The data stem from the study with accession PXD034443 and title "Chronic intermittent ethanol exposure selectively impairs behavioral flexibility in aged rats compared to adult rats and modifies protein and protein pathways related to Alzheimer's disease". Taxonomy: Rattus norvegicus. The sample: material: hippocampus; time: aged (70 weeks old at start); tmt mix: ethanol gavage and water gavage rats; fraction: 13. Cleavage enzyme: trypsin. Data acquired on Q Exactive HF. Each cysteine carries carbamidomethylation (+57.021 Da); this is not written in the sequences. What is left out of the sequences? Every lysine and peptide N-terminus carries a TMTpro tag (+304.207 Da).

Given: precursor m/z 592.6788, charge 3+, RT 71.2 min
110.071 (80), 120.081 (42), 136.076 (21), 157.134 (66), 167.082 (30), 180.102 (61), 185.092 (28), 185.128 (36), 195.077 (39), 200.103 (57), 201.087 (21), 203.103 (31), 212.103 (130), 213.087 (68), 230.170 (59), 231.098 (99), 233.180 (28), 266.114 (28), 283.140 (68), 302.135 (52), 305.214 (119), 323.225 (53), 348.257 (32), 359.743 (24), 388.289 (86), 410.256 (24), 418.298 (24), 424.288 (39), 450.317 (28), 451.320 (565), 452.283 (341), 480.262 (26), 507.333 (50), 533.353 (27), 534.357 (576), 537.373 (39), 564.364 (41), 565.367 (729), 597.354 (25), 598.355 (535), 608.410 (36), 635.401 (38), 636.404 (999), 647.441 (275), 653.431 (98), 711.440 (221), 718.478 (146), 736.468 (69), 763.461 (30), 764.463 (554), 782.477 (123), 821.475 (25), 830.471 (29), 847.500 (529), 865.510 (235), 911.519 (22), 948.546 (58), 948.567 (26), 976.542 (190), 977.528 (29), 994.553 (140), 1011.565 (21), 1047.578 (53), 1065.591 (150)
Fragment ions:
y1: 451.320
y2: 598.355
y3: 711.440
y4: 782.477
y5: 911.519
b1: 452.283
b2: 565.367
b3: 636.404
b4: 764.463
b5: 865.510
b6: 994.553
b7: 1065.591
y2-CH4SO: 534.357
y3-CH4SO: 647.441
y4-CH4SO: 718.478
y6-CH4SO: 948.567
b5-H2O: 847.500
b6-H2O: 976.542
b6-NH3: 977.528
b7-H2O: 1047.578
a1: 424.288
a2: 537.373
a3: 608.410
a4: 736.468
int(LA-CO): 157.134
int(LA): 185.128
int(AQ): 200.103
int(EA): 201.087
int(TE-CO): 203.103
int(TE-H2O): 213.087
int(TE): 231.098
int(TEA): 302.135
Imm-F: 120.081
intact tag: 305.214
Proposed sequence: FLAQTEALM[Oxidation]K (0.99)
Modifications: oxidation on M9
Calculated monoisotopic mass: 1775.0148 Da
Precursor mass error: -0.2 ppm
Explained intensity: 85%
Bond coverage: 9 of 9
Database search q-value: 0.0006
Source protein: Glucose-6-phosphate isomerase (Gpi, Q6P6V0)
Protein positions: 429-438
Specificity: one end was not made by the enzyme